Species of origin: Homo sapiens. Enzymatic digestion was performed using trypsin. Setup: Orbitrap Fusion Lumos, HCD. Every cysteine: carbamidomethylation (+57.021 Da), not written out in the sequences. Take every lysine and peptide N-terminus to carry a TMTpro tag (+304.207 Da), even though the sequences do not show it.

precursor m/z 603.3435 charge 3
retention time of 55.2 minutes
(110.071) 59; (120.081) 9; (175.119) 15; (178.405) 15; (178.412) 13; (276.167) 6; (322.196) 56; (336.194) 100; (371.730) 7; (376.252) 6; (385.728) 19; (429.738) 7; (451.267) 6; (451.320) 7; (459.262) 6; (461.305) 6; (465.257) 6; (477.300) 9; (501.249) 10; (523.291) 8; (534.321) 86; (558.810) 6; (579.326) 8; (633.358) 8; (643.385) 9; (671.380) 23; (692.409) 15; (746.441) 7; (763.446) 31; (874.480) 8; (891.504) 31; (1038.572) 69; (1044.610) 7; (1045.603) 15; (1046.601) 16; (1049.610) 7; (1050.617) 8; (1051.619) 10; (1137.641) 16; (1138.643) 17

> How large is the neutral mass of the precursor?
That works out to 1807.009 Da: (m/z − 1.00728) × 3.

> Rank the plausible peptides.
{"ATGHVFQALQYLR": "99%"}

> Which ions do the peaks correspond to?
mz,ion
110.071,imm. H
120.081,imm. F
175.119,y1
336.194,b4(2+)
376.252,b1
385.728,b5(2+)
451.267,y3
459.262,b6(2+)
477.300,b2
523.291,b7(2+)
534.321,b3
558.810,b8(2+)
579.326,y4
643.385,a4
671.380,b4
692.409,y5
763.446,y6
874.480,y7-NH3
891.504,y7
1038.572,y8
1137.641,y9
1138.643,y9 isotope

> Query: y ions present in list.
y1, y3, y4, y5, y6, y7, y8 and y9.

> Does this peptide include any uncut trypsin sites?
No missed cleavages.